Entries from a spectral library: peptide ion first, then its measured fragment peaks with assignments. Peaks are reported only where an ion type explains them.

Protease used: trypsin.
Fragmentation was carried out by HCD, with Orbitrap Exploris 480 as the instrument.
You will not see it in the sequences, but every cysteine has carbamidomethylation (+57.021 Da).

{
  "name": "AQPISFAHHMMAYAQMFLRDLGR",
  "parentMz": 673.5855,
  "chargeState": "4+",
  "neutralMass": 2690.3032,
  "peaks": [[110.071, 52, "Imm-H"], [120.081, 47, "Imm-F"], [136.076, 36, "Imm-Y"], [143.118, 47, "internal-LG-CO"], [171.113, 39, "internal-LG"], [175.119, 23, "y1+"], [183.077, 71, "b2-NH3+"], [183.149, 94, "internal-PI-CO"], [200.103, 84, "b2+"], [201.124, 22, "internal-IS"], [211.144, 30, "internal-PI"], [298.177, 19, "internal-PIS"], [345.225, 51, "y3+"], [659.651, 29, "y16+++"], [732.349, 18, "y18+++"], [761.364, 78, "y19+++"], [786.395, 38, "y13++"], [799.060, 22, "y20+++"], [799.390, 45, "y20+++ iso1"], [831.410, 88, "y21+++"], [851.915, 80, "y14++"], [920.444, 100, "y15++"], [988.974, 48, "y16++"], [1024.491, 28, "y17++"], [1141.544, 29, "y19++"]]
}
Confidence: 99%

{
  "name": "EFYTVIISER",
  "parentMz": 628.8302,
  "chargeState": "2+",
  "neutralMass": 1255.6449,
  "peaks": [[120.081, 100, "Imm-F"], [136.076, 57, "Imm-Y"], [175.119, 19, "y1+"], [249.124, 25, "a2+"], [277.119, 11, "b2+"], [504.278, 16, "y4+"], [617.362, 38, "y5+"], [716.432, 19, "y6+"], [817.478, 26, "y7+"], [980.543, 21, "y8+"]]
}
Confidence: 99%

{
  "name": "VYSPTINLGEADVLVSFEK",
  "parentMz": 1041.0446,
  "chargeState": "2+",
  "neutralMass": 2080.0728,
  "peaks": [[120.081, 27, "Imm-F"], [129.102, 12, "y1-H2O+"], [136.076, 27, "Imm-Y"], [147.113, 13, "y1+"], [171.113, 15, "internal-LG"], [181.097, 21, "internal-PT-H2O"], [185.092, 9, "internal-SP"], [199.108, 25, "internal-PT"], [228.135, 11, "internal-IN"], [235.144, 34, "a2+"], [258.145, 11, "y2-H2O+"], [263.139, 29, "b2+"], [268.130, 22, "internal-SPT-H2O"], [276.156, 11, "y2+"], [286.140, 16, "internal-SPT"], [350.171, 16, "b3+"], [423.224, 15, "y3+"], [426.235, 26, "internal-PTIN"], [510.256, 69, "y4+"], [530.260, 9, "b5-H2O+"], [539.320, 14, "internal-PTINL"], [609.324, 32, "y5+"], [722.408, 28, "y6+"], [821.477, 18, "y7+"], [866.462, 19, "y16++"], [936.504, 15, "y8+"], [1007.541, 26, "y9+"], [1136.585, 15, "y10+"], [1193.605, 100, "y11+"], [1306.689, 32, "y12+"], [1420.732, 52, "y13+"], [1533.816, 11, "y14+"]]
}
Confidence: 99%